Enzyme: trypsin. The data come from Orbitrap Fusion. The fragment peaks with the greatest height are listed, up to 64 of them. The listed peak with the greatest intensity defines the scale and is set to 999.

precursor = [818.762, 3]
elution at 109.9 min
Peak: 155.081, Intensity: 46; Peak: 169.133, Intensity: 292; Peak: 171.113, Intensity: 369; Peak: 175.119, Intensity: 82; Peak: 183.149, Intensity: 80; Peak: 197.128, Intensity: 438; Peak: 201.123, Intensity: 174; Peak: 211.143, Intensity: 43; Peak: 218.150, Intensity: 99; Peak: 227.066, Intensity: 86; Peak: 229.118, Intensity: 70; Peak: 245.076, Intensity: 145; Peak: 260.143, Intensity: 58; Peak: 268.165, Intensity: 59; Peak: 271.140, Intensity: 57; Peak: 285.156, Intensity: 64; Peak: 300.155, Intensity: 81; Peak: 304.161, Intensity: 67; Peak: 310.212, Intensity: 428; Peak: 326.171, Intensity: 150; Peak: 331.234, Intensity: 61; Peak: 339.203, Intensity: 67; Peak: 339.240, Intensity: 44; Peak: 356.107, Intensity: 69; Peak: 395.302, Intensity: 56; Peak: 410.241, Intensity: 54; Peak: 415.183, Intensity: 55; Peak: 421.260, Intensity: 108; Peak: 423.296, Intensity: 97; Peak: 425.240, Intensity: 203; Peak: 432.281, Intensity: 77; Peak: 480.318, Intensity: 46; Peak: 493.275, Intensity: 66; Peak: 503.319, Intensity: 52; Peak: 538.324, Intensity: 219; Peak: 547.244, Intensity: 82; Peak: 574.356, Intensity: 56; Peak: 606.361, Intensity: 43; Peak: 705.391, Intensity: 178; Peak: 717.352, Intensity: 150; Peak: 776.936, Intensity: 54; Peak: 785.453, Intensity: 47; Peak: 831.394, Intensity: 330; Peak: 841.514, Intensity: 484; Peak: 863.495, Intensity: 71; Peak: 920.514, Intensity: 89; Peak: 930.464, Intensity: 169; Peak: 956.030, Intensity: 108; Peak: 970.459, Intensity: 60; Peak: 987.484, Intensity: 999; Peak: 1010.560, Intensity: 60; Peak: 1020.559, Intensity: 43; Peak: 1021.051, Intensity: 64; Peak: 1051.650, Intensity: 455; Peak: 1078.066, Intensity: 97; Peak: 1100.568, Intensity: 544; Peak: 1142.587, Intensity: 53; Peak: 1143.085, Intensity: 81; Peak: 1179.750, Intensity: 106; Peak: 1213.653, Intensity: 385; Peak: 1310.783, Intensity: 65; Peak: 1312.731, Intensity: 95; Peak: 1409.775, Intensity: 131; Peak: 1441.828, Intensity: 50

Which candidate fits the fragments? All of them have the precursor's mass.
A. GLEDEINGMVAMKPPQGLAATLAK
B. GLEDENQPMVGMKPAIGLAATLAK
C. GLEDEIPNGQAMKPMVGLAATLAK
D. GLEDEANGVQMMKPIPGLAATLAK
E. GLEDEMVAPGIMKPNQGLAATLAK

Answer: D, GLEDEANGVQMMKPIPGLAATLAK. Number of matched b and y ions: 12 for A, 12 for B, 12 for C, 21 for D and 13 for E.

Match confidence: 99%
Ions assigned: 841.514: y9 | 1051.650: y11 | 171.113: b2 | 201.123: y2-NH3 | 421.260: y9^2 | 956.030: y19^2 | 1179.750: y12 | 218.150: y2 | 1078.066: y21^2 | 920.514: y18^2 | 1143.085: y22^2 M+1 | 300.155: b3 | 432.281: y4 | 863.495: y17^2 | 339.203: int. PGLA | 1310.783: y13 | 285.156: int. GVQ | 331.234: y3 | 268.165: int. IPG | 271.140: int. NGV | 574.356: y6 | 415.183: b4 | 776.936: y15-NH3^2 | 410.241: int. PGLAA | 1142.587: y22^2 | 503.319: y5 | 1441.828: y14 | 785.453: y15^2 | 339.240: int. KPI | 1020.559: y20^2
Probable co-eluting peptide: DIPVLLGVNGLNEER, 2+, precursor 819.45. Ions: 175.119: y1 | 229.118: b2 | 304.161: y2 | 326.171: b3 | 425.240: b4 | 538.324: b5 | 547.244: y4 | 717.352: y6 | 831.394: y7 | 930.464: y8 | 987.484: y9 | 1100.568: y10 | 1213.653: y11 | 1409.775: y13